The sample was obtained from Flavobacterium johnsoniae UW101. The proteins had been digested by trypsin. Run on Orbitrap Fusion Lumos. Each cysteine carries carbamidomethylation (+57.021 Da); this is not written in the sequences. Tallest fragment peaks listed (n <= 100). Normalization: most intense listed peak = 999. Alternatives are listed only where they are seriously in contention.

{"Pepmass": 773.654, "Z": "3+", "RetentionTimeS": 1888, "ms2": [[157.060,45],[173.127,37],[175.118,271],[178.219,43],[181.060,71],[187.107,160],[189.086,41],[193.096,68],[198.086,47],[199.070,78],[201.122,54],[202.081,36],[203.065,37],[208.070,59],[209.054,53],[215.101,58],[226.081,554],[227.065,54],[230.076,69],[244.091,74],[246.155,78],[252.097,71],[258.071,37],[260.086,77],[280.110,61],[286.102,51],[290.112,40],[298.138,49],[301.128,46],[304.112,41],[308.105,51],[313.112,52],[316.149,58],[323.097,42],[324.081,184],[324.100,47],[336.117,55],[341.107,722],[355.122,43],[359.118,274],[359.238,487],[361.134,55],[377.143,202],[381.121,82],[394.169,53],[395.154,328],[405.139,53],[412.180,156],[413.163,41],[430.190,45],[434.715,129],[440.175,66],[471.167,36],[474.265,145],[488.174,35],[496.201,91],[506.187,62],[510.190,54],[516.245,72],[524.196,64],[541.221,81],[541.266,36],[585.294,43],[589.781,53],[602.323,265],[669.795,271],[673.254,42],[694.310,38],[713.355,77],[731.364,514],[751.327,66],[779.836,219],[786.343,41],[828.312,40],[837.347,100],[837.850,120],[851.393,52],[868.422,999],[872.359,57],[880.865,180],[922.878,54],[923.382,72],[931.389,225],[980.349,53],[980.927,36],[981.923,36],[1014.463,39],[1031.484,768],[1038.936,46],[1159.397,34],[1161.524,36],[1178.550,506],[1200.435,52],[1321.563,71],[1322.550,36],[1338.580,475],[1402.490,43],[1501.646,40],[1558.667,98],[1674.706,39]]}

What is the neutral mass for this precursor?
2317.940 Da, found by subtracting 1.00728 from the m/z and multiplying the difference by 3.

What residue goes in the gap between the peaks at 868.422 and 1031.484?
Gap 163.062: tyrosine (Y), residue mass 163.063.

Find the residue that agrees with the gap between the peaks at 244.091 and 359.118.
The difference is 115.027, which corresponds to aspartate (D), residue mass 115.027.

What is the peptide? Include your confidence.
1) ENDVTSDGYCFYHEQDLAR, probability 0.99

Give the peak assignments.
175.118 -> y1; 246.155 -> y2; 359.238 -> y3; 474.265 -> y4; 602.323 -> y5; 731.364 -> y6; 868.422 -> y7; 434.715 -> y7^2; 1031.484 -> y8; 516.245 -> y8^2; 1178.550 -> y9; 589.781 -> y9^2; 1338.580 -> y10; 669.795 -> y10^2; 1501.646 -> y11; 751.327 -> y11^2; 1558.667 -> y12; 779.836 -> y12^2; 837.347 -> y13^2; 880.865 -> y14^2; 931.389 -> y15^2; 980.927 -> y16^2; 244.091 -> b2; 359.118 -> b3; 585.294 -> y5-NH3; 713.355 -> y6-H2O; 851.393 -> y7-NH3; 1014.463 -> y8-NH3; 1161.524 -> y9-NH3; 1321.563 -> y10-NH3; 872.359 -> y14-NH3^2; 922.878 -> y15-NH3^2; 226.081 -> b2-H2O; 227.065 -> b2-NH3; 341.107 -> b3-H2O; 440.175 -> b4-H2O; 541.221 -> b5-H2O; 173.127 -> VT-CO internal; 187.107 -> DV-CO internal; 189.086 -> TS internal; 201.122 -> VT internal; 202.081 -> ND-CO internal; 203.065 -> SD internal; 215.101 -> DV internal; 230.076 -> ND internal; 260.086 -> SDG internal; 280.110 -> CF-CO internal; 286.102 -> TSD-H2O internal; 298.138 -> DVT-H2O internal; 301.128 -> YH internal; 304.112 -> TSD internal; 308.105 -> CF internal; 316.149 -> DVT internal; 324.100 -> YC internal; 336.117 -> DGY internal; 361.134 -> TSDG internal; 381.121 -> GYC internal; 430.190 -> NDVT internal; 471.167 -> YCF internal; 510.190 -> HEQD internal; 837.850 -> y13^2 isotope; 923.382 -> y15-NH3^2 isotope

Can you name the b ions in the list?
b2 and b3.

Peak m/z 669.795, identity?
The annotation at m/z 669.795 is y10^2, which stands for the last 10 residues (CFYHEQDLAR), charge 2+.

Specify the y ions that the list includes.
y1, y2, y3, y4, y5, y6, y7, y8, y9, y10, y11, y12, y13, y14, y15 and y16.